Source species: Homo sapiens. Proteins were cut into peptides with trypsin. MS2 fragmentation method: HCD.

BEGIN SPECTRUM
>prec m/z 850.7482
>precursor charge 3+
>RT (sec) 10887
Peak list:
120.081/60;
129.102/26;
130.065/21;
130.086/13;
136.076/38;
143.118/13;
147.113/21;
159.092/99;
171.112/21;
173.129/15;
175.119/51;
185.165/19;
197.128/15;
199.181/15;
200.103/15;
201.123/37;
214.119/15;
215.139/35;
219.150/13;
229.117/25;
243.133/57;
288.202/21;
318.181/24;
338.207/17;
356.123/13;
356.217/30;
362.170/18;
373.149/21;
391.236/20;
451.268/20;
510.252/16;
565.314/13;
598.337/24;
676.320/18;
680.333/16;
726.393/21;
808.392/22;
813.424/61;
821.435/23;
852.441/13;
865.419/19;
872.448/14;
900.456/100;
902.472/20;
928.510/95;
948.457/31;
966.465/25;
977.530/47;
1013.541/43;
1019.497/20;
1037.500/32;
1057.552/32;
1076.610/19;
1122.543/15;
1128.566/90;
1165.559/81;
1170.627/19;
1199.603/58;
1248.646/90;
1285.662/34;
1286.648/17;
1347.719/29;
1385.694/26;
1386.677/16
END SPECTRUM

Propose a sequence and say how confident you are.
(carb)-AVTLHDQGTAQWADLSSQFYLR (99%)

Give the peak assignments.
- Imm-F, 120.081
- Imm-Y, 136.076
- Imm-W, 159.092
- internal VT-CO, 173.129
- y1, 175.119
- internal TL-H2O, 197.128
- internal AQ, 200.103
- internal VT, 201.123
- b2, 214.119
- internal TL, 215.139
- internal DL, 229.117
- y2, 288.202
- internal WAD, 373.149
- y3, 451.268
- b10-H2O 2+, 510.252
- b5, 565.314
- y4, 598.337
- b12 2+, 676.320
- b6, 680.333
- y5, 726.393
- b7, 808.392
- y6, 813.424
- b8, 865.419
- y7, 900.456
- b9-H2O, 948.457
- b9, 966.465
- y8, 1013.541
- b10-H2O, 1019.497
- b10, 1037.500
- y9, 1128.566
- b11, 1165.559
- y10, 1199.603
- y11, 1385.694

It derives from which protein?
Ubiquitin-like modifier-activating enzyme 1 (UBA1, P22314), residues 98 to 119.

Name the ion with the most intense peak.
Ion: y7. m/z: 900.456. Corresponds to the last 7 residues (SSQFYLR), charge 1+.

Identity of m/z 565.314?
Assignment for m/z 565.314: b5, i.e. the first 5 residues (AVTLH), charge 1+.

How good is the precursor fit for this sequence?
The mass error is -2.8 ppm, as the calculated m/z is 850.7506.